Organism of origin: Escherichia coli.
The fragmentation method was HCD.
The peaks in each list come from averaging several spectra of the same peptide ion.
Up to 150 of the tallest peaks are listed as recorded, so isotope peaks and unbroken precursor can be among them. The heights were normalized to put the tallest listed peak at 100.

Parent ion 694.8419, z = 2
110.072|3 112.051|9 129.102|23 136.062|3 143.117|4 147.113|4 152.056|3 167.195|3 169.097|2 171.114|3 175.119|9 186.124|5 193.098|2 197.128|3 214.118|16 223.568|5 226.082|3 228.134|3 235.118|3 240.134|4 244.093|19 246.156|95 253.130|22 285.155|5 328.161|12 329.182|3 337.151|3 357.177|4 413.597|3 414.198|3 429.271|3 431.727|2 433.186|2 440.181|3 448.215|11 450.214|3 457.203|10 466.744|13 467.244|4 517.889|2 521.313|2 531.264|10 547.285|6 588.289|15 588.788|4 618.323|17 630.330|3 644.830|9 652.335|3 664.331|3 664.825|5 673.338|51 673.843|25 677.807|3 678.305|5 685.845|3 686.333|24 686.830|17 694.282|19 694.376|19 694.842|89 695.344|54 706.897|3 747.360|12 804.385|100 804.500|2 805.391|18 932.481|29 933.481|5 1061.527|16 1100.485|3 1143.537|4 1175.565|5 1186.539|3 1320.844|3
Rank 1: [Carbamyl]-GLNEKGEAVSDAR
Est. probability: 99%
Modified residues: carbamylation on the N-terminus; Elemental formula: C55H93N19O23; Matched intensity: 71%; Bond coverage: 11 of 12; Protein: Altronate oxidoreductase (uxaB, P0A6L7); Location: 75-87; Protein's organism: Escherichia coli; Residues the ladder does not order: S10-D11
Matched peaks:
* 175.119 = y1+
* 246.156 = y2+
* 448.215 = y4+
* 547.285 = y5+
* 618.323 = y6+
* 747.360 = y7+
* 804.385 = y8+
* 932.481 = y9+
* 466.744 = y9++
* 1061.527 = y10+
* 531.264 = y10++
* 1175.565 = y11+
* 588.289 = y11++
* 644.830 = y12++
* 214.118 = b2+
* 328.161 = b3+
* 457.203 = b4+
* 1143.537 = b11+
* 440.181 = b4-NH3+
* 186.124 = a2+
* 685.845 = prec-H2O++
* 686.333 = prec-NH3++
* 694.842 = prec++
* 143.117 = int(AV-CO)
* 171.114 = int(AV)
* 226.082 = int(NE-H2O)
* 228.134 = int(LN)
* 244.093 = int(NE)
* 357.177 = int(LNE)
* 467.244 = y9++ M+1
* 588.788 = y11++ M+1
* 686.830 = prec-NH3++ M+1
* 695.344 = prec++ M+1
* 805.391 = y8+ M+1
* 933.481 = y9+ M+1